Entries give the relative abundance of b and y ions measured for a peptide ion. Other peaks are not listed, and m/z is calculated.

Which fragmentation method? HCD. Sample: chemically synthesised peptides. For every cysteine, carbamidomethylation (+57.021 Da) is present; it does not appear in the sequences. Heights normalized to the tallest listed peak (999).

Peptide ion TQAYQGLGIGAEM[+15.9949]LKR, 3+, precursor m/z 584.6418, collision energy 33
175.119	520	y1+
230.114	999	b2+
301.151	480	b3+
410.721	204	y7++
467.263	112	y8++
495.774	230	y9++
563.333	108	y4+
580.826	522	y11++
644.856	307	y12++
692.376	169	y5+
726.387	312	y13++
761.906	568	y14++
763.413	149	y6+
820.435	930	y7+
933.519	223	y8+
990.540	604	y9+
1160.646	282	y11+

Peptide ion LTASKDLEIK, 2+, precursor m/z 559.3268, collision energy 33
147.113	750	y1+
215.139	398	b2+
260.197	746	y2+
373.226	38	y6++
389.239	83	y3+
416.742	251	y7++
452.261	300	y8++
502.324	265	y4+
502.785	680	y9++
616.330	160	b6+
617.350	357	y5+
729.414	71	b7+
745.445	157	y6+
832.477	669	y7+
858.457	402	b8+
903.515	999	y8+
971.541	57	b9+
1004.562	341	y9+

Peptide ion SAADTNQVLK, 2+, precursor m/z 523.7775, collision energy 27
147.113	141	y1+
159.076	573	b2+
230.114	130	b3+
260.197	84	y2+
345.140	51	b4+
351.711	23	y6++
359.265	41	y3+
444.743	66	y8++
446.188	24	b5+
480.261	30	y9++
487.324	28	y4+
601.367	108	y5+
688.290	15	b7+
702.414	296	y6+
787.358	24	b8+
817.441	485	y7+
888.479	999	y8+
959.516	30	y9+

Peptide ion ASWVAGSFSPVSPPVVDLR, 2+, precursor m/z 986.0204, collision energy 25
159.076	11	b2+
175.119	53	y1+
288.203	226	y2+
345.156	263	b3+
403.230	125	y3+
444.224	246	b4+
502.298	94	y4+
515.261	160	b5+
539.816	24	y10++
572.283	87	b6+
583.332	14	y11++
659.315	129	b7+
698.420	57	y6+
764.412	56	y15++
795.472	804	y7+
806.383	123	b8+
813.946	54	y16++
882.504	333	y8+
893.415	233	b9+
906.986	23	y17++
981.573	45	y9+
1078.625	999	y10+
1089.536	53	b11+
1165.658	663	y11+
1176.568	90	b12+
1312.726	271	y12+
1399.758	115	y13+
1456.779	294	y14+
1527.817	200	y15+
1626.885	21	y16+

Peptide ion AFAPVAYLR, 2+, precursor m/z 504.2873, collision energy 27
175.119	18	y1+
219.113	549	b2+
288.203	20	y2+
290.150	160	b3+
359.716	999	y6++
395.235	308	y7++
451.266	41	y3+
522.303	213	y4+
621.372	127	y5+
718.425	822	y6+
789.462	339	y7+

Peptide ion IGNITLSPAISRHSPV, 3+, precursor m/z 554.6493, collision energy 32
118.086	9	y1+
171.113	323	b2+
215.139	999	y2+
285.156	837	b3+
302.171	245	y3+
398.240	78	b4+
433.746	34	y8++
439.230	33	y4+
482.272	998	y9++
499.287	59	b5+
525.788	727	y10++
582.330	222	y11++
595.331	58	y5+
612.359	26	b12++
632.854	543	y12++
680.888	29	b13++
682.363	282	y6+
689.396	103	y13++
699.404	9	b7+
746.418	59	y14++
774.928	234	y15++
795.447	150	y7+
796.456	60	b8+
866.484	125	y8+
867.493	45	b9+
963.537	954	y9+
1050.569	589	y10+
1163.653	145	y11+
1264.701	97	y12+

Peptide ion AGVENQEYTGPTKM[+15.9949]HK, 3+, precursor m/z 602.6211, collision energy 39
129.066	530	b2+
147.113	982	y1+
228.134	644	b3+
284.172	750	y2+
357.177	279	b4+
379.205	168	y6++
407.716	314	y7++
431.207	365	y3+
458.239	412	y8++
539.771	282	y9++
559.302	314	y4+
604.292	476	y10++
757.403	499	y6+
789.865	221	y13++
814.424	999	y7+
915.472	819	y8+
1078.535	496	y9+
1207.578	217	y10+

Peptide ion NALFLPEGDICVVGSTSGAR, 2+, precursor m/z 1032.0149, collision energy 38
175.119	101	y1+
186.087	328	b2+
246.156	12	y2+
299.171	999	b3+
303.178	34	y3+
390.210	56	y4+
446.240	143	b4+
491.257	43	y5+
559.324	18	b5+
578.289	39	y6+
635.311	190	y7+
734.379	154	y8+
833.448	84	y9+
993.478	169	y10+
1106.562	332	y11+
1221.589	30	y12+
1278.611	167	y13+
1407.653	65	y14+
1504.706	676	y15+
1617.790	84	y16+
1764.859	31	y17+

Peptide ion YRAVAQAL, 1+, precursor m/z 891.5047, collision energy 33
132.102	116	y1+
320.172	999	b2+
331.198	150	y3+
391.209	398	b3+
490.277	371	b4+
561.314	437	b5+
689.373	683	b6+
760.410	608	b7+

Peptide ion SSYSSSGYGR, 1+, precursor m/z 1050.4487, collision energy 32
175.071	99	b2+
175.119	999	y1+
232.140	258	y2+
338.135	204	b3+
395.204	114	y3+
425.167	296	b4+
452.225	383	y4+
512.199	137	b5+
539.257	437	y5+
626.289	374	y6+
656.252	164	b7+
713.321	188	y7+
819.316	112	b8+
876.385	352	y8+

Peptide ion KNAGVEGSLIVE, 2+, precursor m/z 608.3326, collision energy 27
148.060	404	y1+
243.145	7	b2+
247.129	892	y2+
314.182	8	b3+
360.213	37	y3+
372.188	44	b8++
428.730	127	b9++
470.272	95	b5+
473.297	11	y4+
485.272	185	b10++
534.806	50	b11++
599.315	106	b6+
656.336	22	b7+
743.368	127	b8+
746.393	15	y7+
856.452	647	b9+
969.536	999	b10+
1068.605	159	b11+

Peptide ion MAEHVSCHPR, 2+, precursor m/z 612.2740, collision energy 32
203.085	217	b2+
272.172	359	y2+
446.714	757	y7++
469.186	292	b4+
511.235	269	y8++
656.293	999	y5+
755.362	636	y6+
892.421	279	y7+
1092.500	150	y9+

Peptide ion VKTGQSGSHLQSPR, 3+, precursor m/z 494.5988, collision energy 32
175.119	46	y1+
228.171	145	b2+
272.172	68	y2+
329.218	21	b3+
359.204	151	y3+
369.206	75	y6++
441.233	25	y8++
441.725	50	b9++
484.749	160	y9++
487.262	250	y4+
548.778	48	y10++
577.289	301	y11++
600.346	199	y5+
605.812	17	b12++
627.813	999	y12++
691.860	120	y13++
737.405	106	y6+
824.437	60	y7+
881.459	112	y8+
882.443	68	b9+
968.491	196	y9+
1096.549	23	y10+

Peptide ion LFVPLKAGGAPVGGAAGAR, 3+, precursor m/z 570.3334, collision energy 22
175.119	7	y1+
261.160	470	b2+
280.151	10	y7++
303.178	27	y3+
360.228	168	b3+
374.215	30	y4+
378.212	314	y9++
413.730	8	y10++
445.252	16	y5+
457.281	6	b4+
477.792	17	b10++
502.273	69	y6+
526.319	45	b11++
559.295	279	y7+
570.318	461	y14++
575.853	11	b12++
604.364	13	b13++
626.860	13	y15++
658.363	58	y8+
675.386	999	y16++
724.920	350	y17++
755.416	86	y9+
798.454	37	y18++
883.540	7	b9+
940.496	19	y12+
954.577	122	b10+
1011.533	21	y13+
1150.698	9	b12+